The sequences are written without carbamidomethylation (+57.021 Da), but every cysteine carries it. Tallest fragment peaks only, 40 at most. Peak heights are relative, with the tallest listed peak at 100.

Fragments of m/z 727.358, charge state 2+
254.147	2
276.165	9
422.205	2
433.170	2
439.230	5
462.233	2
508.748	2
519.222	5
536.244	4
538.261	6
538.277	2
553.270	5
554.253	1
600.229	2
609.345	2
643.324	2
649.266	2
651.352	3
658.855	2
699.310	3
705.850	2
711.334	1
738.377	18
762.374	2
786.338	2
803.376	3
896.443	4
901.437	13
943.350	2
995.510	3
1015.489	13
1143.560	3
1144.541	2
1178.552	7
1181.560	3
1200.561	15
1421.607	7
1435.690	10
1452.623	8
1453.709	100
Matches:
* GPVGQNYSLFDTR: high, 99%
Calculated mass: 1452.6997 Da
Share of listed intensity explained: 76%
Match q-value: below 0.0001
Protein match: Tetratricopeptide repeat family protein (CCNA_01396, A0A0H3C996)
Protein positions: 30-42
Taxon: Caulobacter vibrioides
Order not fixed by the main ion series: G1-V3, F10-D11, T12-R13
Fragment matches:
254.147	2 = b(3)
276.165	9 = y(2)
422.205	2 = b(5)-NH3
433.170	2 = ?
439.230	5 = b(5)
462.233	2 = ?
508.748	2 = ?
519.222	5 = ?
536.244	4 = b(6)-NH3
538.261	6 = y(4)
538.277	2 = ?
553.270	5 = b(6)
554.253	1 = ?
600.229	2 = ?
609.345	2 = ?
643.324	2 = ?
649.266	2 = ?
651.352	3 = y(5)
658.855	2 = ?
699.310	3 = b(7)-NH3
705.850	2 = ?
711.334	1 = ?
738.377	18 = y(6)
762.374	2 = ?
786.338	2 = b(8)-NH3
803.376	3 = b(8)
896.443	4 = ?
901.437	13 = y(7)
943.350	2 = ?
995.510	3 = ?
1015.489	13 = y(8)
1143.560	3 = y(9)
1144.541	2 = ?
1178.552	7 = b(11)
1181.560	3 = ?
1200.561	15 = y(10)
1421.607	7 = ?
1435.690	10 = ?
1452.623	8 = ?
1453.709	100 = parent

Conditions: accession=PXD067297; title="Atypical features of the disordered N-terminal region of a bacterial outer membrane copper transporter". Organism of origin: Caulobacter vibrioides NA1000. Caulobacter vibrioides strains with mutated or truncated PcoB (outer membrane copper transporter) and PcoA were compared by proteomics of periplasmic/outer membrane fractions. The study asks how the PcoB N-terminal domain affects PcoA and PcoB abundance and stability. Sample conditions: strain: NA1000; medium: PYE. Digestion was done with trypsin. Acquisition instrument: timsTOF Pro.